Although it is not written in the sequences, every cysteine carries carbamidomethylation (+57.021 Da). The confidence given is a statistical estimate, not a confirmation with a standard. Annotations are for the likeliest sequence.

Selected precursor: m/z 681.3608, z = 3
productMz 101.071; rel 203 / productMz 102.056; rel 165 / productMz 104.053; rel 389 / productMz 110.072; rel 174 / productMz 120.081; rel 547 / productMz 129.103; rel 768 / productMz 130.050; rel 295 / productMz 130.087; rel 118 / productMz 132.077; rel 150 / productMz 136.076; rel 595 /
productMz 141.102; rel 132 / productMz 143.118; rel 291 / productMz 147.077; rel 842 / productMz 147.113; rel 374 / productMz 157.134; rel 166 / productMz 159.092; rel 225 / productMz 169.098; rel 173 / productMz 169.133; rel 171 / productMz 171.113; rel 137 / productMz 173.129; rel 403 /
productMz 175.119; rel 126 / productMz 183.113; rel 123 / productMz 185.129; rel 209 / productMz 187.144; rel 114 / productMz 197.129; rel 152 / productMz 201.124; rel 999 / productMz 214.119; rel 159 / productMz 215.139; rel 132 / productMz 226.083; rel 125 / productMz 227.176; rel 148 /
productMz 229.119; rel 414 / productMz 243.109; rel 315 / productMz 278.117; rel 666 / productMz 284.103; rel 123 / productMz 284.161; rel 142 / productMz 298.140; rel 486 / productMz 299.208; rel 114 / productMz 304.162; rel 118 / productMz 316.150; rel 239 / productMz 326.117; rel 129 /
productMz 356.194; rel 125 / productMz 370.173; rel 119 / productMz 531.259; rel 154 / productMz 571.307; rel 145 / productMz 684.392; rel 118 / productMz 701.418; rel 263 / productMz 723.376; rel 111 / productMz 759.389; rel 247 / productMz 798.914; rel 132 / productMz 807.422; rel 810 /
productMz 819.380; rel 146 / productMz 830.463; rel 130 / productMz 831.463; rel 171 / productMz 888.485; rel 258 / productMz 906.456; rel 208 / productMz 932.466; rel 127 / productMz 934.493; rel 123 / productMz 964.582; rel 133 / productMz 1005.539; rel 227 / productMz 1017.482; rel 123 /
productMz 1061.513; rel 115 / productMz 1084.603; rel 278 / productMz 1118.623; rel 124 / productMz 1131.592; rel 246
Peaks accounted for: [(147.113, "y1+ +K"), (701.418, "y6+"), (830.463, "y7+ +E"), (1131.592, "y10+ +DSV"), (723.376, "y13++ +SNI"), (807.422, "y15++ +PA"), (229.119, "b2+ +DI"), (316.150, "b3+ +S"), (129.103, "y1-H2O+"), (130.087, "y1-NH3+"), (684.392, "y6-NH3+"), (798.914, "y15-NH3++"), (298.140, "b3-H2O+"), (201.124, "a2+"), (370.173, "PASN internal"), (102.056, "imm(E)")]
Candidate: DISIPASNIDSVEPSKLEK
Estimated probability: 0.90
Modified residues: none; Calculated monoisotopic mass: 2041.0579 Da; Mass error: +1.3 ppm; Backbone bonds with an ion: 8 of 18; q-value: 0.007; Protein: Transcription elongation factor SPT5 (LOC116293824, A0A6P8HWX2); Residues: 956-974; Order not shown by the fragments: D1-I2, P5-A6, S7-I9, D10-V12, P14-E18

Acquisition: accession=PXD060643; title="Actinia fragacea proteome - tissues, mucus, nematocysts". The specimen is from Actinia fragacea. Experimental condition: extract: SDT buffer protein extract, trypsin digest. The digesting enzyme was trypsin. The mass spectrometer used was Q Exactive HF, with HCD as the fragmentation method.